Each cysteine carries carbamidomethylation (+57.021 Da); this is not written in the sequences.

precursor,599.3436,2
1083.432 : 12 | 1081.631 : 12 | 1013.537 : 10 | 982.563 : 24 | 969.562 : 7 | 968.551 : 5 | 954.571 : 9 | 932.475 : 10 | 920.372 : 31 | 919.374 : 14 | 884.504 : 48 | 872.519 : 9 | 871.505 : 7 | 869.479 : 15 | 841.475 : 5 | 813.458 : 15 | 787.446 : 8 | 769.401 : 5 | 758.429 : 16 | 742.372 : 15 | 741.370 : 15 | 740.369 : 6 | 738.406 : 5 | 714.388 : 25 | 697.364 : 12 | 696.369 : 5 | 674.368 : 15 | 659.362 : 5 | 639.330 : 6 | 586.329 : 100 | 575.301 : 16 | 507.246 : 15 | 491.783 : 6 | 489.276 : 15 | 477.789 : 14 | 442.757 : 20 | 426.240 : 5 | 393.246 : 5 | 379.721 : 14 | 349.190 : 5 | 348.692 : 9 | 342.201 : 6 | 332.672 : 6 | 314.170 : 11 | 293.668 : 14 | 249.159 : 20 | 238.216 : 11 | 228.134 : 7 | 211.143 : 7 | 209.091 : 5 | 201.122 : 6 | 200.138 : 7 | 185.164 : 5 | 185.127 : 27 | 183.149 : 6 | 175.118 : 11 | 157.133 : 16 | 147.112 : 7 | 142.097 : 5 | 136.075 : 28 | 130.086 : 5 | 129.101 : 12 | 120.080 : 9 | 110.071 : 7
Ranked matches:
  LAEPLVEEAVK (90%)
PTMs: none
Explained intensity: 25%
Backbone bonds with an ion: 6 of 10
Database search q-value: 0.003
Precursor neutral mass: 1196.673 Da
Cleavage: one end was not made by the enzyme
Order taken from the database: L1-A2, E7-V10
Fragment assignments:
1083.432 : 12 (none) | 1081.631 : 12 (none) | 1013.537 : 10 (y9+) | 982.563 : 24 (none) | 969.562 : 7 (none) | 968.551 : 5 (none) | 954.571 : 9 (none) | 932.475 : 10 (none) | 920.372 : 31 (none) | 919.374 : 14 (none) | 884.504 : 48 (y8+) | 872.519 : 9 (none) | 871.505 : 7 (none) | 869.479 : 15 (none) | 841.475 : 5 (none) | 813.458 : 15 (none) | 787.446 : 8 (y7+) | 769.401 : 5 (none) | 758.429 : 16 (none) | 742.372 : 15 (none) | 741.370 : 15 (none) | 740.369 : 6 (none) | 738.406 : 5 (none) | 714.388 : 25 (none) | 697.364 : 12 (none) | 696.369 : 5 (none) | 674.368 : 15 (y6+) | 659.362 : 5 (none) | 639.330 : 6 (internal-PLVEEA) | 586.329 : 100 (none) | 575.301 : 16 (y5+) | 507.246 : 15 (none) | 491.783 : 6 (none) | 489.276 : 15 (none) | 477.789 : 14 (none) | 442.757 : 20 (y8++) | 426.240 : 5 (none) | 393.246 : 5 (none) | 379.721 : 14 (none) | 349.190 : 5 (none) | 348.692 : 9 (none) | 342.201 : 6 (internal-LVE) | 332.672 : 6 (none) | 314.170 : 11 (b3+) | 293.668 : 14 (none) | 249.159 : 20 (none) | 238.216 : 11 (none) | 228.134 : 7 (none) | 211.143 : 7 (none) | 209.091 : 5 (none) | 201.122 : 6 (none) | 200.138 : 7 (none) | 185.164 : 5 (none) | 185.127 : 27 (b2+) | 183.149 : 6 (none) | 175.118 : 11 (none) | 157.133 : 16 (a2+) | 147.112 : 7 (y1+) | 142.097 : 5 (none) | 136.075 : 28 (none) | 130.086 : 5 (y1-NH3+) | 129.101 : 12 (y1-H2O+) | 120.080 : 9 (none) | 110.071 : 7 (none)

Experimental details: Digestion protease: trypsin. Fragmentation: HCD; instrument: LTQ Orbitrap.